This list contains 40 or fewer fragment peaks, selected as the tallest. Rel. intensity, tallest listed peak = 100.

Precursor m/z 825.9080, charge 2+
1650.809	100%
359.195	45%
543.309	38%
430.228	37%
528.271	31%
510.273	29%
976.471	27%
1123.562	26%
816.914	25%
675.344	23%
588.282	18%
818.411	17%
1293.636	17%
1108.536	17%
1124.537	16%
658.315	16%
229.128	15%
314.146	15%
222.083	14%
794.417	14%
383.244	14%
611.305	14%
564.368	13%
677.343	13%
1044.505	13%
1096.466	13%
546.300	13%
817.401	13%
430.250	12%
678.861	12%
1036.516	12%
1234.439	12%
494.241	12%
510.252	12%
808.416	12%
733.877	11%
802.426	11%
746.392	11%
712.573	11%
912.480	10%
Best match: GQATGLFSQAM(+15.99)IAPDK (90%)
Elemental formula: C71H115N19O24S
Theoretical neutral mass: 1649.8083 Da
Precursor mass error: -4.2 ppm
Explained intensity: 58%
Cleavages seen: 6 of 15
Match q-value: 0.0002
Residues whose order the peaks leave open: G1-T4, G5-L6, S8-M11, P14-K16
Fragment annotation:
229.128: a3
359.195: y3
430.228: y4
510.273: b6-18
528.271: b6
543.309: y5
658.315: b7-17
675.344: b7
816.914: precursor-18(2+)
817.401: precursor-17(2+)
976.471: y9
1044.505: b11-64
1123.562: y10
1293.636: y12
1650.809: precursor

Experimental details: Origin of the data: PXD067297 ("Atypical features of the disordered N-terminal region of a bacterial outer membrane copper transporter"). The origin of the sample is Caulobacter vibrioides NA1000. The proteins had been digested by trypsin. Measured on timsTOF Pro.